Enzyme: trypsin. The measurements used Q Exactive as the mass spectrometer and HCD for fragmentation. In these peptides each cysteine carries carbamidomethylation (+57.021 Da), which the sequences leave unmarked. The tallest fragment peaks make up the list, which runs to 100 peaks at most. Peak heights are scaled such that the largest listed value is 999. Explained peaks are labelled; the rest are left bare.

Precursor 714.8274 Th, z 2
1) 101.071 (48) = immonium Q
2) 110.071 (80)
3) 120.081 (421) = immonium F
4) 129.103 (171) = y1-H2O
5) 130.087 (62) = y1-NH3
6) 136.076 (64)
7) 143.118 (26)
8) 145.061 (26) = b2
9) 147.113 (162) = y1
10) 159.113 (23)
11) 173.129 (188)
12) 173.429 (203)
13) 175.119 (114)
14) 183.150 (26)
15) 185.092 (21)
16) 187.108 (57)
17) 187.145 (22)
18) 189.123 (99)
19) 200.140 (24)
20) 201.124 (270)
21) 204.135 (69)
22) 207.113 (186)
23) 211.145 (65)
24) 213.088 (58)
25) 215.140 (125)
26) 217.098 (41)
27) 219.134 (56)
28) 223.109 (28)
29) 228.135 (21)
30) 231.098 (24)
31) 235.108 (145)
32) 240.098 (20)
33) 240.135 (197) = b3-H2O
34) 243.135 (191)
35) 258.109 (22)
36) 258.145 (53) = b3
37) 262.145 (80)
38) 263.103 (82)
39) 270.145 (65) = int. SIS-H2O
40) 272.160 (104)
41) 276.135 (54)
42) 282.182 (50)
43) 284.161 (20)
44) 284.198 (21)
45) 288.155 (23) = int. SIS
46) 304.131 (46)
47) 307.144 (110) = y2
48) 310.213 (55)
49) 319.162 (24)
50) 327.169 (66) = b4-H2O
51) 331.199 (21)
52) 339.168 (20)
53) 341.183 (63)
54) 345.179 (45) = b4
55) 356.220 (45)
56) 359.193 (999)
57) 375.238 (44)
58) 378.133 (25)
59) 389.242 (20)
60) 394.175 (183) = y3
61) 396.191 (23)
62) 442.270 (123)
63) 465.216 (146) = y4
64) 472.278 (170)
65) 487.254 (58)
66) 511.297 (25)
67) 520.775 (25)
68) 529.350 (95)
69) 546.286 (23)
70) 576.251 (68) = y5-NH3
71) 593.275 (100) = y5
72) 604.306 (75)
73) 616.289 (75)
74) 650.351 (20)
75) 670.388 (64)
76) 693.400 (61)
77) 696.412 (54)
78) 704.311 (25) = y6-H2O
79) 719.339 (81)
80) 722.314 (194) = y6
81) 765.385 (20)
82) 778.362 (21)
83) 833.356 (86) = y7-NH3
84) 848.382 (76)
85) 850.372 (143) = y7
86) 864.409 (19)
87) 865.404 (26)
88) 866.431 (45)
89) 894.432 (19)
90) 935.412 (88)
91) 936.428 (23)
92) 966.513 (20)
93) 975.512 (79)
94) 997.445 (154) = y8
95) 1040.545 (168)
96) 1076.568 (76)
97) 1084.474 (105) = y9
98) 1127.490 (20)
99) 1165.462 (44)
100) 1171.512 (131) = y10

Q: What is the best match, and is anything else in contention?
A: GSISSFQEQASCK, firm

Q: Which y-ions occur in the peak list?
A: y1, y2, y3, y4, y5, y6, y7, y8, y9 and y10.

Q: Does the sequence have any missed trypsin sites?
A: Count: 0.

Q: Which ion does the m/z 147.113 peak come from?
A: m/z 147.113 is assigned as y1, that is, the last residue (K), charge 1+.

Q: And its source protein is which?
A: Glutamine-dependent NAD(+) synthetase (At1g55090, Q9C723), residues 282 to 294.